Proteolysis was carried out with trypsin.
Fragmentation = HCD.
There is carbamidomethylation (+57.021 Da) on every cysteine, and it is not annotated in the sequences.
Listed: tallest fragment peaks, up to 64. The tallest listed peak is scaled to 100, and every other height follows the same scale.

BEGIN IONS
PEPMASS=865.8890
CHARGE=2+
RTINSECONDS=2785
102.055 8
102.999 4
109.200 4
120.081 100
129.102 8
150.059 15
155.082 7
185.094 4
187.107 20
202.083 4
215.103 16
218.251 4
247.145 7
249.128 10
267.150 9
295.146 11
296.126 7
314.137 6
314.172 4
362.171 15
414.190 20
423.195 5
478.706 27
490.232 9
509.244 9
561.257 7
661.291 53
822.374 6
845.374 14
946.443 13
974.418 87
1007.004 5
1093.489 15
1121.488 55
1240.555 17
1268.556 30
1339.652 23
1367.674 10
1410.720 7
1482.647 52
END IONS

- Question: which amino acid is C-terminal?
  Methionine, M.

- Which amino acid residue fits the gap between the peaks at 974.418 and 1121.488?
  Subtraction gives 147.070, which matches the residue mass of phenylalanine (F) (147.068).

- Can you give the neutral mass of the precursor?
  The expression (m/z − 1.00728) × 2 evaluates to 1729.763 Da.

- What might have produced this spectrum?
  {"RMAMGNPSEFFVDVM": "confident"}

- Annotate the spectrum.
  102.055 = imm E | 120.081 = imm F | 150.059 = y1+ | 185.094 = internal PS | 187.107 = internal VD-CO | 215.103 = internal VD | 247.145 = internal FV | 249.128 = y2+ | 267.150 = internal FF-CO | 295.146 = internal FF | 296.126 = internal PSE-H2O | 314.137 = internal PSE | 314.172 = internal VDV | 362.171 = internal FVD | 414.190 = b8-H2O++ | 423.195 = b8++ | 478.706 = b9-H2O++ | 490.232 = b4+ | 509.244 = internal FFVD | 661.291 = b6+ | 845.374 = b8+ | 974.418 = b9+ | 1093.489 = a10+ | 1121.488 = b10+ | 1240.555 = a11+ | 1268.556 = b11+ | 1482.647 = b13+

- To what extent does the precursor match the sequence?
  Calculated m/z: 865.8886; error: +0.5 ppm.

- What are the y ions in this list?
  y1 and y2.